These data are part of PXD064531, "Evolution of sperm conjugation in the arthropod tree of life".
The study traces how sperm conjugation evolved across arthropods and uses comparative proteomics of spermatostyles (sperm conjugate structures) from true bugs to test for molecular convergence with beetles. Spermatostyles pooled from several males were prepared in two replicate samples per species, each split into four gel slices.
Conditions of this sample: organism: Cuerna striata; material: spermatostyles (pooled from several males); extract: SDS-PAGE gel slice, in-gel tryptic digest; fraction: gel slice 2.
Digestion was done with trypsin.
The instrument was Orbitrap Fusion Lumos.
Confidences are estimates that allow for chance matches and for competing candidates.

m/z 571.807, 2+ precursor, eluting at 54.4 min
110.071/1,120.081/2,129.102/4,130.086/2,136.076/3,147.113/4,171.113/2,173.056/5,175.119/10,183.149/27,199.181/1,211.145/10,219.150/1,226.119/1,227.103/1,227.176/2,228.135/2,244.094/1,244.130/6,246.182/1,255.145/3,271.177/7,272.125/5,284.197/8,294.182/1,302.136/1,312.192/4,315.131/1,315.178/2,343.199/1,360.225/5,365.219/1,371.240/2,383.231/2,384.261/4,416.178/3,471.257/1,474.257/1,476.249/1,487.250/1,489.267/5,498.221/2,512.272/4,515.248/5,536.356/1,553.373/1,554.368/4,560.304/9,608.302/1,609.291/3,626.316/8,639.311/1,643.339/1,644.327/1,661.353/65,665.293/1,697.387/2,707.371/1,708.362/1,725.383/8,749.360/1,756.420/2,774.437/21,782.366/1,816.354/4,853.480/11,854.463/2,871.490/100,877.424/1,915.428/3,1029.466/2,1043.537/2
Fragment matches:
147.113,y1+ +K
246.182,y2+ +V
360.225,y3+ +N
489.267,y4+ +E
560.304,y5+ +A
661.353,y6+ +T
774.437,y7+ +I
871.490,y8+ +P
173.056,b2+ +DG
272.125,b3+ +V
129.102,y1-H2O+
130.086,y1-NH3+
343.199,y3-NH3+
471.257,y4-H2O+
643.339,y6-H2O+
644.327,y6-NH3+
756.420,y7-H2O+
853.480,y8-H2O+
854.463,y8-NH3+
244.130,a3+
183.149,int(PI-CO)
211.145,int(PI)
244.094,int(EN)
294.182,int(PIT-H2O)
302.136,int(TAE)
312.192,int(PIT)
315.131,int(AEN)
383.231,int(PITA)
416.178,int(TAEN)
512.272,int(PITAE)
626.316,int(PITAEN)
Peptide call: DGVPITAENVK
Reliability: high
Calculated monoisotopic mass: 1141.5979 Da; Share of listed intensity explained: 76%; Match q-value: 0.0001; From protein: 6-phosphofructokinase (g.34514, A0A1B6FBX2); Protein positions: 271-281